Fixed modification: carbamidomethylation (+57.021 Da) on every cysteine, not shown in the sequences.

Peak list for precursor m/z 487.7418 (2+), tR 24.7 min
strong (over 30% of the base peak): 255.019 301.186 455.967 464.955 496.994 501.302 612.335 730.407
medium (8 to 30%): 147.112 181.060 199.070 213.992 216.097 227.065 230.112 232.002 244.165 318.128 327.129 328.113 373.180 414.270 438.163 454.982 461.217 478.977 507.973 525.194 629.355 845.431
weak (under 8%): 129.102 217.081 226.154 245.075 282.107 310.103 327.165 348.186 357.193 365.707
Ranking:
* EDTQSIGPK [high]
Molecular formula: C40H67N11O17
Theoretical neutral mass: 973.4716 Da
Mass error: -2.7 ppm
Share of listed intensity explained: 56%
Protein's organism: Homo sapiens
Peak labels: 301.19 -> y3, 501.30 -> y5, 730.41 -> y7, 612.34 -> y6-NH3, 629.36 -> y6, 414.27 -> y4, 227.07 -> b2-H2O, 244.17 -> y2, 318.13 -> a3, 845.43 -> y8, 216.10 -> int QS, 230.11 -> int TQ, 147.11 -> y1, 328.11 -> b3-H2O, 245.08 -> b2, 129.10 -> y1-H2O, 217.08 -> a2, 365.71 -> y7 2+, 226.15 -> y2-H2O, 357.19 -> y7-NH3 2+

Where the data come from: Material from Homo sapiens was analysed. The technique used to fragment the peptides was HCD.